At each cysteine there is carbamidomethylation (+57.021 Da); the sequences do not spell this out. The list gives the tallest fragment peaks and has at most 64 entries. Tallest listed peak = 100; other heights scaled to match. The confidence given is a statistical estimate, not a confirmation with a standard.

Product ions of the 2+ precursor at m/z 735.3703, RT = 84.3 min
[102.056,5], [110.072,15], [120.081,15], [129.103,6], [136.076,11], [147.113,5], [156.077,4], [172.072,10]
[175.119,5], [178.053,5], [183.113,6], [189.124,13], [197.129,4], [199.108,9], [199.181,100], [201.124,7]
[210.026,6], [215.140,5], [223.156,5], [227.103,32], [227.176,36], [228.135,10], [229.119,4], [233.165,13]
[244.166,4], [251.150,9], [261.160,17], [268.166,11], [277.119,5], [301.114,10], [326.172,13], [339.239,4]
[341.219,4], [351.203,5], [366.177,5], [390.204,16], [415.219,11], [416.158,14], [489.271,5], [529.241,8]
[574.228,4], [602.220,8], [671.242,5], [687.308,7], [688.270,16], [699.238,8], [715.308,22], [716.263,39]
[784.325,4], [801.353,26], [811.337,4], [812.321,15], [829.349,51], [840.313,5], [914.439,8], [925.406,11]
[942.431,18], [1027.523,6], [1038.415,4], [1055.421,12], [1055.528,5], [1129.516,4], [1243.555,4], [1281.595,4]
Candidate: ILNGEYDHLPEVA (prob. 70%)
Observed mass: 1468.726 Da
Peaks accounted for:
189.124  y2 +VA
415.219  y4 +PE
1129.516  y10
1243.555  y11 +N
227.176  b2 +IL
341.219  b3 +N
942.431  b8
1055.528  b9 +L
925.406  b8-NH3
199.181  a2
914.439  a8
1027.523  a9
301.114  int. NGE
326.172  int. PEV
366.177  int. DHL
416.158  int. YDH
529.241  int. YDHL
102.056  imm. E
110.072  imm. H
136.076  imm. Y

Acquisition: Recorded for this sample: organism: Montipora capitata; material: coral tissue and skeletal matrix. Digestion enzyme: trypsin. Spectra from Q Exactive, fragmentation method HCD.